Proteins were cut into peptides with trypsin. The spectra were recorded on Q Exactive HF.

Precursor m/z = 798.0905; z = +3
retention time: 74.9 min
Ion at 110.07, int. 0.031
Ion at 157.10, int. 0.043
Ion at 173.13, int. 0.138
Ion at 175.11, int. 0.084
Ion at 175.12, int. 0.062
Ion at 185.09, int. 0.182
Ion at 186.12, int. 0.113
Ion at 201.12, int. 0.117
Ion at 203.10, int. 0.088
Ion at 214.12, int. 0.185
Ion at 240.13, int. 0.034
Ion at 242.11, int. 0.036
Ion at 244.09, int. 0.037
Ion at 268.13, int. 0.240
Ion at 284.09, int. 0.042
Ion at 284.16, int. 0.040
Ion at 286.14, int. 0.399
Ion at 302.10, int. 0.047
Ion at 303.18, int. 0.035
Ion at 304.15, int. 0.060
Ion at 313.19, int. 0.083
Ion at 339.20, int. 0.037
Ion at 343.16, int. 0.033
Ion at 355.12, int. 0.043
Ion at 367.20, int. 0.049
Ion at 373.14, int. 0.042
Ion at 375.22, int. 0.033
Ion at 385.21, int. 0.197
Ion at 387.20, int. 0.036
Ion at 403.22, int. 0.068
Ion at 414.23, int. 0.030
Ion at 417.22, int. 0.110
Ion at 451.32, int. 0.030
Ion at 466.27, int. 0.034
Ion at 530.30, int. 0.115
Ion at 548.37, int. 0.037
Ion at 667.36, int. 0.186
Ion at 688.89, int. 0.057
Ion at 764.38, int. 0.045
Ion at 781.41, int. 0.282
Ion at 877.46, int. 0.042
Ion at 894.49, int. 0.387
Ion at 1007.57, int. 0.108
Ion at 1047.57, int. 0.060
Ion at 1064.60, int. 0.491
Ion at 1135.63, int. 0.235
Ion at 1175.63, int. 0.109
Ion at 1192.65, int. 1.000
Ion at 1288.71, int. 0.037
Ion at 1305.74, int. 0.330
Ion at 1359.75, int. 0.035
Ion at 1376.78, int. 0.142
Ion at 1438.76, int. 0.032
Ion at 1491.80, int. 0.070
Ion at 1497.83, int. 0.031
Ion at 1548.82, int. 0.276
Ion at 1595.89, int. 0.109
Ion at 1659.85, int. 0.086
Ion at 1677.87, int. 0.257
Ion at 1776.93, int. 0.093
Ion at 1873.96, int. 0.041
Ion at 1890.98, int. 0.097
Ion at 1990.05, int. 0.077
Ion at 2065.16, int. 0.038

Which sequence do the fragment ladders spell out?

For the precursor at m/z 798.0905 in charge state 3+, the neutral mass is 2391.250 Da.

y ions read from the C-terminal end; the starting point is water plus a proton (19.018):
y1 175.12: +156.10 = R
y2 303.18: +128.06 = Q
y3 417.22: +114.04 = N
y4 530.30: +113.08 = L/I
y5 667.36: +137.06 = H
y6 781.41: +114.05 = N
y7 894.49: +113.08 = L/I
y8 1007.57: +113.08 = L/I
y9 1064.60: +57.03 = G
y10 1135.63: +71.03 = A
y11 1192.65: +57.02 = G
y12 1305.74: +113.09 = L/I
y13 1376.78: +71.04 = A
y14 1491.80: +115.02 = D
y15 1548.82: +57.02 = G
y16 1677.87: +129.05 = E
y17 1776.93: +99.06 = V
y18 1890.98: +114.05 = N
y19 1990.05: +99.07 = V
Whole peptide (MH+) minus the last y ion: 402.21 = a stretch that the mass alone does not identify

b ladder, read from the N-terminal end, beginning with a proton (1.007):
b2 203.10: +202.09 = a gap that may be A + M, or T + T (this step gives no order)
b3 304.15: +101.05 = T
b4 403.22: +99.07 = V

Partial sequence: [gap 202.09]TVVNVEGDALGAGLLNHLNQR. Mass does not tell L from I, so L stands for either.

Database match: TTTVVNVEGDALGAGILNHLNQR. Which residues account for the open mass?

202.09 = TT (calculated 202.095)
Its calculated mass is 2391.251 Da, and the precursor gives 2391.250.

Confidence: very high
Fragment annotation:
175.12 y1
303.18 y2
417.22 y3
530.30 y4
667.36 y5
781.41 y6
894.49 y7
1007.57 y8
1064.60 y9
1135.63 y10
1192.65 y11
1305.74 y12
1376.78 y13
688.89 y13^2
1491.80 y14
1548.82 y15
1677.87 y16
1776.93 y17
1890.98 y18
1990.05 y19
203.10 b2
304.15 b3
403.22 b4
764.38 y6-NH3
877.46 y7-NH3
1047.57 y9-NH3
1175.63 y11-NH3
1288.71 y12-NH3
1359.75 y13-NH3
1659.85 y16-H2O
1873.96 y18-NH3
185.09 b2-H2O
286.14 b3-H2O
385.21 b4-H2O
175.11 a2
375.22 a4
173.13 internal TV-CO
186.12 internal VN-CO
201.12 internal TV
214.12 internal VN
244.09 internal GDA
284.09 internal EGD-H2O
302.10 internal EGD
313.19 internal VVN
343.16 internal NVE
373.14 internal EGDA
414.23 internal TVVN
110.07 imm(H)